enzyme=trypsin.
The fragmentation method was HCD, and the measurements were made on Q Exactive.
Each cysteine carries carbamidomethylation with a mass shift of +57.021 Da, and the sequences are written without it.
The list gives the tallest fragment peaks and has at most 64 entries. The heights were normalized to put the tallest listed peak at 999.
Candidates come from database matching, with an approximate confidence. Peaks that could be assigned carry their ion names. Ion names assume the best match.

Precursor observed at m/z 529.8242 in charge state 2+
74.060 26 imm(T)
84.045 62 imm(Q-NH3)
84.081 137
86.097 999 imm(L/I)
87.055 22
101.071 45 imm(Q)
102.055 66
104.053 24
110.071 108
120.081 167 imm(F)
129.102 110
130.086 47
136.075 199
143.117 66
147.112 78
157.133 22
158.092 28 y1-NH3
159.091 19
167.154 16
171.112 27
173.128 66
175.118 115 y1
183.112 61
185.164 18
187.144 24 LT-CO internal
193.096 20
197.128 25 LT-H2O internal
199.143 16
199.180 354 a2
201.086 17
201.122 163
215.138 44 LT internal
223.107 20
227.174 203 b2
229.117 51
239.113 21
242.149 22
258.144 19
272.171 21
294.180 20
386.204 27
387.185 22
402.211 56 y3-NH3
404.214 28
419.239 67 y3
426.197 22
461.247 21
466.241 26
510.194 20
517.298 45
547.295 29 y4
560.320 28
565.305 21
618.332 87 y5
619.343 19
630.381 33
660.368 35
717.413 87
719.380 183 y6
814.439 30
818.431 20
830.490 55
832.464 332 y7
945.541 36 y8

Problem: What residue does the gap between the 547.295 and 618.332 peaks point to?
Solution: The peaks are 71.037 apart, matching alanine (A) with residue mass 71.037.

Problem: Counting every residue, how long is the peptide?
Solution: Number of residues: 9.

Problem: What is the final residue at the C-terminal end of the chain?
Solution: Arginine (R)

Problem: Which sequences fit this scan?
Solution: IILTAQPFR
Confidence in the match: strong

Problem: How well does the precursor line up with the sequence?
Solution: Theoretical m/z 529.8215; mass error +5.1 ppm.

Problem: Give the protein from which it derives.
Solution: Neutral alpha-glucosidase AB (Ganab, Q8BHN3), residues 149 to 157.

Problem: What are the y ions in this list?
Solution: y1, y3, y4, y5, y6, y7 and y8.

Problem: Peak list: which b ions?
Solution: b2.